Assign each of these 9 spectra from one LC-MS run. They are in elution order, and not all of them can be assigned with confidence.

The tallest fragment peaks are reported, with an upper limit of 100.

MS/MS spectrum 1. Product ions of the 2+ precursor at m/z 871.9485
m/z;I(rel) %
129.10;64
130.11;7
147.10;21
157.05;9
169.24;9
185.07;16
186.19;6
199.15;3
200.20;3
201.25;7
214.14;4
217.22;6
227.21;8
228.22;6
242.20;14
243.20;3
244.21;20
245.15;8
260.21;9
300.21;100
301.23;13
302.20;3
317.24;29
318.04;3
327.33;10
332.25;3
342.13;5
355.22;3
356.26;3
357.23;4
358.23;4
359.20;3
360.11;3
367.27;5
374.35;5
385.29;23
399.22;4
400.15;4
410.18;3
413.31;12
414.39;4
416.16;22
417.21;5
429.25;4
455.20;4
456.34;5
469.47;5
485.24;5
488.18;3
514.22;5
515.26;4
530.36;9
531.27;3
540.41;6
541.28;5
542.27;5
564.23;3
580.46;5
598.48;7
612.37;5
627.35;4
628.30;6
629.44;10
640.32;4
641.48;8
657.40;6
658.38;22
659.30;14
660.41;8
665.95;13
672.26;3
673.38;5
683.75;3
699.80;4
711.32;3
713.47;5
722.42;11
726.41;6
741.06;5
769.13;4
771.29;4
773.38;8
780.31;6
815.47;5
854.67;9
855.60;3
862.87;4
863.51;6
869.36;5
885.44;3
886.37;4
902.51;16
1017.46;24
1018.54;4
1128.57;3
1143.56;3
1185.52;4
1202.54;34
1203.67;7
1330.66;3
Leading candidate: IADLKGQN[Deamidated]EDQNVGIK
Match confidence: 90%
Alternative assignments: none found
Molecular formula: C73H123N21O28
Explained intensity: 57%
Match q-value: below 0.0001
Stretches of unproven order: I1-A2, G6-Q7
Assigned peaks: 300.21 is b3, 129.10 is y1-H2O, 1202.54 is y11, 317.24 is y3, 1017.46 is y9, 385.29 is a4, 416.16 is y4, 658.38 is y6, 147.10 is y1, 185.07 is b2, 902.51 is y8, 242.20 is y2-H2O, 665.95 is y12^2+, 413.31 is b4, 722.42 is y13^2+, 157.05 is a2, 530.36 is y5, 260.21 is y2, 773.38 is y7, 1203.67 is y11 M+1, 726.41 is b7, 417.21 is y4 M+1, 414.39 is b4 M+1, 399.22 is y4-NH3, 1018.54 is y9 M+1, 885.44 is y8-NH3, 1128.57 is y10-NH3, 1330.66 is y12, 531.27 is y5 M+1

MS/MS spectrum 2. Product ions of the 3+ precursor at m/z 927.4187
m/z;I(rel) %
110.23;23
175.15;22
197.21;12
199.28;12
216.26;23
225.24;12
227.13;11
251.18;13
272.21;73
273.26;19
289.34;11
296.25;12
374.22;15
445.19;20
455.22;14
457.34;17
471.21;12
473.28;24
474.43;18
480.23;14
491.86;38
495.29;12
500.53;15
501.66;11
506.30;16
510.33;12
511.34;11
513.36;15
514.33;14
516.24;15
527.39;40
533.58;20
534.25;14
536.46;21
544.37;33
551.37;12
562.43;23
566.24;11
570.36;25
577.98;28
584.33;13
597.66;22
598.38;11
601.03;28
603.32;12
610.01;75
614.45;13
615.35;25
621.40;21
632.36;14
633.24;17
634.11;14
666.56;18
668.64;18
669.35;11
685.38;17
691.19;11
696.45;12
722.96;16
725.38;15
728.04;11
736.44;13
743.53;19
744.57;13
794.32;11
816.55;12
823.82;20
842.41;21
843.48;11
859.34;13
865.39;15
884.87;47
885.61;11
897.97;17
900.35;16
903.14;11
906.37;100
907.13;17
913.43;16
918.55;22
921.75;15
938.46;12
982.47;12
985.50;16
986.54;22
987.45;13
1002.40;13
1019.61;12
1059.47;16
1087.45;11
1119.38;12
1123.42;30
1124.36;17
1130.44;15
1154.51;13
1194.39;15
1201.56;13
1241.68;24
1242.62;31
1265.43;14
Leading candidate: no confident match

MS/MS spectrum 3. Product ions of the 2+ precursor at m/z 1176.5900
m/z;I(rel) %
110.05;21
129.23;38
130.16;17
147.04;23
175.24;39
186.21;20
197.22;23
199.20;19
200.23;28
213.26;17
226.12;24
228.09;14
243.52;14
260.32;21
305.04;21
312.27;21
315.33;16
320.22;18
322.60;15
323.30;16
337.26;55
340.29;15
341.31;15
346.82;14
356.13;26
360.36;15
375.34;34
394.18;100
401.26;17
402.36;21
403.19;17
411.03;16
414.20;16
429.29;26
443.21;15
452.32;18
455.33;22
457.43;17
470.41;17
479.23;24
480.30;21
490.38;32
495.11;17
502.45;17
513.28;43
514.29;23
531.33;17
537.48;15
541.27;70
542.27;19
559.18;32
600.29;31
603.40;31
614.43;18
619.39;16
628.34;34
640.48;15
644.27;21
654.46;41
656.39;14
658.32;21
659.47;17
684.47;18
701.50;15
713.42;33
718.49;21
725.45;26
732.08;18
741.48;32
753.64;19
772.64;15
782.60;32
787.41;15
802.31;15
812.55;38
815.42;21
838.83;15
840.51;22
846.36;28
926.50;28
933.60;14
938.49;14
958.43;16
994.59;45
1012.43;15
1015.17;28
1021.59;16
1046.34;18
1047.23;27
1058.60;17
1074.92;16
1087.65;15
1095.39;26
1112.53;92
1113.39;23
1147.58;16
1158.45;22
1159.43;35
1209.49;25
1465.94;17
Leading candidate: KVLESAIANAE[Methyl]HNDGADIDDLK
Match confidence: 50%
Alternative assignments: KVLESAIANAEHND[Methyl]GADIDDLK (confidence 30%)
Assigned peaks, taking the likeliest candidate: 1112.53 is y21^2+, 129.23 is y1-H2O, 812.55 is b8, 628.34 is b6, 375.34 is y3, 741.48 is b7, 782.60 is b15^2+, 490.38 is y4, 603.40 is y5, 200.23 is a2, 846.36 is y8, 926.50 is b9, 147.04 is y1, 260.32 is y2, 110.05 is imm. H, 718.49 is y6, 452.32 is b4-H2O, 470.41 is b4, 1058.60 is y10-NH3, 323.30 is b3-H2O, 341.31 is b3, 228.09 is b2

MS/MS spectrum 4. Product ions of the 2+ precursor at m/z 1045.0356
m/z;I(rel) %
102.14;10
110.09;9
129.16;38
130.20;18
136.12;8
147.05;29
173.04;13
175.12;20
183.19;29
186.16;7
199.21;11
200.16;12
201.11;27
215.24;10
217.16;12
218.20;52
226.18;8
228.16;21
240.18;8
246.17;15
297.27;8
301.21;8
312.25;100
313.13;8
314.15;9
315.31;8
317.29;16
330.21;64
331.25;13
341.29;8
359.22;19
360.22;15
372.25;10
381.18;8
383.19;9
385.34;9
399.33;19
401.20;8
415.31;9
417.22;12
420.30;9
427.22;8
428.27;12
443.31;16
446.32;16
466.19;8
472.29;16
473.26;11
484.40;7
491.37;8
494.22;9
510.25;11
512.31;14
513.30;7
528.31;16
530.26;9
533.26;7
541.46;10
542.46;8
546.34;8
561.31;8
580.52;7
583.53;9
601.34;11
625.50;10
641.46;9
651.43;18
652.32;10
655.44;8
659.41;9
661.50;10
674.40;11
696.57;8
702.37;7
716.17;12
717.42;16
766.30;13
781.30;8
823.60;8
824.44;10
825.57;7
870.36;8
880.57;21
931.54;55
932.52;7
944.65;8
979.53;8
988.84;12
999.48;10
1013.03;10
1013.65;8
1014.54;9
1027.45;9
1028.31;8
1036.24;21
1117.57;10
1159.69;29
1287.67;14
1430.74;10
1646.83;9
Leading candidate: ISELSEE[Methyl]QIDTLRDEVAK
Match confidence: 85%
Alternative assignments: none found
Molecular formula: C88H149N23O35
Explained intensity: 47%
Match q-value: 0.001
Stretches of unproven order: I1-S2, I9-D10, T11-L12
Assigned peaks: 312.25 is b3-H2O, 330.21 is b3, 931.54 is y8, 218.20 is y2, 129.16 is y1-H2O, 183.19 is b2-H2O, 1159.69 is y10, 147.05 is y1, 201.11 is b2, 880.57 is y15^2+, 1036.24 is precursor-H2O^2+, 317.29 is y3, 446.32 is y4, 443.31 is b4, 717.42 is y6, 512.31 is b5-H2O, 1287.67 is y11, 716.17 is y12^2+, 200.16 is y2-H2O, 428.27 is y4-H2O, 1430.74 is y12, 530.26 is b5, 659.41 is b6, 415.31 is a4, 1646.83 is y14, 561.31 is y5, 932.52 is y8 M+1, 580.52 is y10^2+

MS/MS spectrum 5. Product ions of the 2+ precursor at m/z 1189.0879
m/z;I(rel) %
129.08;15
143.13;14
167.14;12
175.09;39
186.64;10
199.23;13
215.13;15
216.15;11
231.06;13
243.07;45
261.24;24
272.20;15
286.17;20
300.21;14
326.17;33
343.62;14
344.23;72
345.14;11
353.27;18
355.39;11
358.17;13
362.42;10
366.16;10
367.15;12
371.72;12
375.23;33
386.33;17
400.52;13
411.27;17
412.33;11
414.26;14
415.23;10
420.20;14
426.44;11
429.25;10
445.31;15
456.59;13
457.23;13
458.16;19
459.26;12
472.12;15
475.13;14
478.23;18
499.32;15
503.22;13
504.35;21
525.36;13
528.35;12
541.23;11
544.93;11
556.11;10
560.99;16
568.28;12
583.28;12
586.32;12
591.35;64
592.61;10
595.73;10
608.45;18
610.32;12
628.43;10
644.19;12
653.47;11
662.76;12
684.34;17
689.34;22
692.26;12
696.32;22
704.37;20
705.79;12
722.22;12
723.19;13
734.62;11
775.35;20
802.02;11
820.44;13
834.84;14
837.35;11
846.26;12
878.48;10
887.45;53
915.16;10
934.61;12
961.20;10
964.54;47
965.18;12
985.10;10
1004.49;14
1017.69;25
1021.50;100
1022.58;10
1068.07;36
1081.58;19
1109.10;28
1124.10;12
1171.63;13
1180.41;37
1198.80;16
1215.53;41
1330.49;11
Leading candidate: IETLFTNDLDH[Carbamidomethyl]GPYISETVR
Match confidence: 75%
Alternative assignments: none found
Assigned peaks: 1021.50 is y9, 344.23 is b3, 591.35 is y5, 887.45 is y15^2+, 964.54 is y8, 243.07 is b2, 1215.53 is y10, 175.09 is y1, 1180.41 is precursor-H2O^2+, 1068.07 is y18^2+, 326.17 is b3-H2O, 375.23 is y3, 1017.69 is y17^2+, 504.35 is y4, 704.37 is y6, 608.45 is y10^2+, 215.13 is a2, 1004.49 is y9-NH3, 457.23 is b4, 358.17 is y3-NH3, 586.32 is b5-H2O, 1330.49 is y11, 429.25 is a4, 1022.58 is y9 M+1

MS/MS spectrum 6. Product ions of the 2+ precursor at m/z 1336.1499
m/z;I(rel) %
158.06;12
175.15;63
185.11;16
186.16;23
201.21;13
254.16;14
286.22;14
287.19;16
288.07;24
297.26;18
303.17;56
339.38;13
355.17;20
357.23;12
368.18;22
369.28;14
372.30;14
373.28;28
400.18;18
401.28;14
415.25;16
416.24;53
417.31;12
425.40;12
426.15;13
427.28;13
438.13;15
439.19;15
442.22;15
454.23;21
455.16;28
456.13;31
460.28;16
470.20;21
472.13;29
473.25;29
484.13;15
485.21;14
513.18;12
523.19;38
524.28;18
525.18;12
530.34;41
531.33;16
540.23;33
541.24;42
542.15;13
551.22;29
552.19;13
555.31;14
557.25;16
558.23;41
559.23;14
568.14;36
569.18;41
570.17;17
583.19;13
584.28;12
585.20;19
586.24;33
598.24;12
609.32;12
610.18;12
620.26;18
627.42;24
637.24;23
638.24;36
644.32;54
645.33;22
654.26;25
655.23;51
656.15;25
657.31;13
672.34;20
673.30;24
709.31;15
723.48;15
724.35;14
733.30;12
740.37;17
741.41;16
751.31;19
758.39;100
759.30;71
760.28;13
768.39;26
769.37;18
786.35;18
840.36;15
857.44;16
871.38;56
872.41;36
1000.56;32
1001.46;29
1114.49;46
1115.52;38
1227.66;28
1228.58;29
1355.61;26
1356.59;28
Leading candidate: NAN[Deamidated]DGISIAQTTEGALNEINNNLQR
Match confidence: 60%
Alternative assignments: N[Deamidated]ANDGISIAQTTEGALNEINNNLQR (confidence 20%)
Assigned peaks, taking the likeliest candidate: 758.39 is y6, 175.15 is y1, 871.38 is y7, 303.17 is y2, 644.32 is y5, 416.24 is y3, 655.23 is b7-H2O, 1114.49 is y9, 558.23 is a6, 569.18 is b6-NH3, 530.34 is y4, 1115.52 is y9 M+1, 872.41 is y7 M+1, 568.14 is b6-H2O, 586.24 is b6, 1000.56 is y8, 456.13 is b5-NH3, 473.25 is b5, 1356.59 is b14-NH3, 1227.66 is y10, 455.16 is b5-H2O, 1355.61 is y12 or b14-H2O, 768.39 is b8-H2O, 656.15 is b7-H2O M+1, 673.30 is b7, 186.16 is b2, 786.35 is b8, 570.17 is b6-NH3 M+1, 740.37 is y6-H2O, 857.44 is b9, 531.33 is y4 M+1, 840.36 is b9-NH3, 417.31 is y3 M+1, 158.06 is a2 or y1-NH3

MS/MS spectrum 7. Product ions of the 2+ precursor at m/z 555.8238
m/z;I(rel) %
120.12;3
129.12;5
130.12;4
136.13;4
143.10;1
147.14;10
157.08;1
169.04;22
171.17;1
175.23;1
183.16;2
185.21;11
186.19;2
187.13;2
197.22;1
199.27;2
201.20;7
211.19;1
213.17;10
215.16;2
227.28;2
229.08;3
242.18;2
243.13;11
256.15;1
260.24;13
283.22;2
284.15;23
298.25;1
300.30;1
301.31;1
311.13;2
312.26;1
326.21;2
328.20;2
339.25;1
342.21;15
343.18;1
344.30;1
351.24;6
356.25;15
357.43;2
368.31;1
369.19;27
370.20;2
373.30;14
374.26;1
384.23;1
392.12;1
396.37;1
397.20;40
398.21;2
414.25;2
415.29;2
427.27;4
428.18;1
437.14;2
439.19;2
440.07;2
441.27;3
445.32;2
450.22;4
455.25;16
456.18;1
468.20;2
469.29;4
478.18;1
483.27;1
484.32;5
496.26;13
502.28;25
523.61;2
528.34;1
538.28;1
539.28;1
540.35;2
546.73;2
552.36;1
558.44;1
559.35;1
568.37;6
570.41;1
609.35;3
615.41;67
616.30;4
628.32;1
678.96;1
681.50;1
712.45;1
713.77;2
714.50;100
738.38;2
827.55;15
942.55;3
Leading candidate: AN[Ammonia-loss]DIVIELLK
Match confidence: 70%
Alternative assignments: none found
Assigned peaks: 714.50 is y6, 615.41 is y5, 397.20 is b4, 369.19 is a4, 502.28 is y4, 284.15 is b3, 169.04 is b2, 827.55 is y7, 356.25 is y3-NH3, 373.30 is y3, 496.26 is b5, 260.24 is y2, 243.13 is y2-NH3, 147.14 is y1, 129.12 is y1-H2O, 484.32 is y4-H2O, 616.30 is y5 M+1, 609.35 is b6, 942.55 is y8, 242.18 is y2-H2O, 414.25 is y7^2+, 398.21 is b4 M+1, 357.43 is y3-NH3 M+1, 374.26 is y3 M+1

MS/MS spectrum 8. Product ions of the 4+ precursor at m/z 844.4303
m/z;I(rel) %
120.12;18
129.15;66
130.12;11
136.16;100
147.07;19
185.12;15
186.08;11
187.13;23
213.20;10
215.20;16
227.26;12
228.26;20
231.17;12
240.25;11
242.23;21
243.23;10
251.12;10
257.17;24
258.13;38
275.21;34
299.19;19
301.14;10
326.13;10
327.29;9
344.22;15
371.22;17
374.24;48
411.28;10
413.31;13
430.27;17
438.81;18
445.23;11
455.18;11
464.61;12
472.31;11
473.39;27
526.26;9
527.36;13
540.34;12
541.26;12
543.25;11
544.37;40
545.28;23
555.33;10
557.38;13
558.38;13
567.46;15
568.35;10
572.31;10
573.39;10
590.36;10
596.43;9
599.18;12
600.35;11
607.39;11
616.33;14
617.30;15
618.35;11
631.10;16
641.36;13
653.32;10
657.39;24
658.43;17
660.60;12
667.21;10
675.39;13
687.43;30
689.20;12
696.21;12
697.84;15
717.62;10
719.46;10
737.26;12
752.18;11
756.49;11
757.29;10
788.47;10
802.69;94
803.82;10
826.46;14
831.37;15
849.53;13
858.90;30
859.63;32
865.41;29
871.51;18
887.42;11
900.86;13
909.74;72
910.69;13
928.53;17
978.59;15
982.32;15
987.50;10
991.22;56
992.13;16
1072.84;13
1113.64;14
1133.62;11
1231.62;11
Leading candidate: LKETTNN[Deamidated]GQEDYYTITELFNKDVLAVVQK
Match confidence: 80%
Alternative assignments: LKETTN[Deamidated]NGQEDYYTITELFNKDVLAVVQK (confidence 10%)
Assigned peaks, taking the likeliest candidate: 136.16 is imm. Y, 802.69 is y14^2+, 909.74 is y16^2+, 129.15 is y1-H2O, 991.22 is y17^2+, 374.24 is y3, 544.37 is y5, 275.21 is y2, 858.90 is y15^2+ or y22^3+, 687.43 is b6, 473.39 is y4, 257.17 is y2-H2O, 657.39 is y6, 242.23 is b2, 147.07 is y1, 871.51 is y8, 120.12 is imm. F, 371.22 is b3, 430.27 is b8^2+, 631.10 is y11^2+, 697.84 is b12^2+, 344.22 is b6^2+, 616.33 is b11^2+, 1113.64 is y10, 1072.84 is y18^2+, 527.36 is y5-NH3, 756.49 is y7, 1231.62 is b11, 472.31 is b4, 573.39 is b5, 555.33 is b5-H2O, 987.50 is b9

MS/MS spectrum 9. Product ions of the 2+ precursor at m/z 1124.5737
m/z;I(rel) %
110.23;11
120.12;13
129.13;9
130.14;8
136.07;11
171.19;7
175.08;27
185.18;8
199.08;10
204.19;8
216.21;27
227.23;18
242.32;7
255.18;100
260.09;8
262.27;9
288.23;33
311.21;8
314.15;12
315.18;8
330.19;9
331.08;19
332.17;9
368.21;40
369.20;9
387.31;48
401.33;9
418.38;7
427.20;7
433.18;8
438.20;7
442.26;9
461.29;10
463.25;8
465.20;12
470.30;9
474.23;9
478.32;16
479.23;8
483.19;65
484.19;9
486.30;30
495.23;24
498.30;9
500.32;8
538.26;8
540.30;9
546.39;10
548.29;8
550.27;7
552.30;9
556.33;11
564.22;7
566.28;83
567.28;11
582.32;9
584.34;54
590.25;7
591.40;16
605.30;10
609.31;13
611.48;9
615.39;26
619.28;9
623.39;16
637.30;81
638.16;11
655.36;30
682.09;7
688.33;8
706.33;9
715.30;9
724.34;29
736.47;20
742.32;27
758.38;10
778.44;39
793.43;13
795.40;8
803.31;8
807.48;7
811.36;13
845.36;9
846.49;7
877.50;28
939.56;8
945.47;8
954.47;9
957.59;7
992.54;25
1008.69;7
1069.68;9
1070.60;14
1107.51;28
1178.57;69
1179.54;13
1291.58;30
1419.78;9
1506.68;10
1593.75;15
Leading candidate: [Delta:H(2)C(2)]-LDLDTASSQLADDVYEVVLR
Match confidence: 90%
Alternative assignments: none found
Explained intensity: 63%
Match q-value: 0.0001
Stretches of unproven order: L1-D2
Assigned peaks: 255.18 is b2, 566.28 is b5-H2O, 637.30 is b6-H2O, 1178.57 is y10, 483.19 is b4, 584.34 is b5, 387.31 is y3, 368.21 is b3, 778.44 is y6, 288.23 is y2, 486.30 is y4, 655.36 is b6, 1291.58 is y11, 724.34 is b7-H2O, 1107.51 is y9, 877.50 is y7, 742.32 is b7, 175.08 is y1, 615.39 is y5, 992.54 is y8, 227.23 is a2, 1593.75 is y14, 1070.60 is b10, 1179.54 is y10 M+1, 811.36 is b8-H2O, 465.20 is b4-H2O, 567.28 is b5-H2O M+1, 136.07 is imm. Y, 638.16 is b6-H2O M+1, 556.33 is a5, 1506.68 is y13, 484.19 is b4 M+1, 369.20 is b3 M+1, 1419.78 is y12, 939.56 is b9-H2O, 590.25 is y10^2+, 957.59 is b9

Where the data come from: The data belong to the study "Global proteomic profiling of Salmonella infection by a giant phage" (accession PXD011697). Sample: Salmonella phage SPN3US. Sample details: material: cells; medium: M9CA medium with glucose. Proteins were digested with trypsin. Instrument of acquisition: Orbitrap Fusion Lumos. The fragment scans are low resolution (about ±0.5 m/z).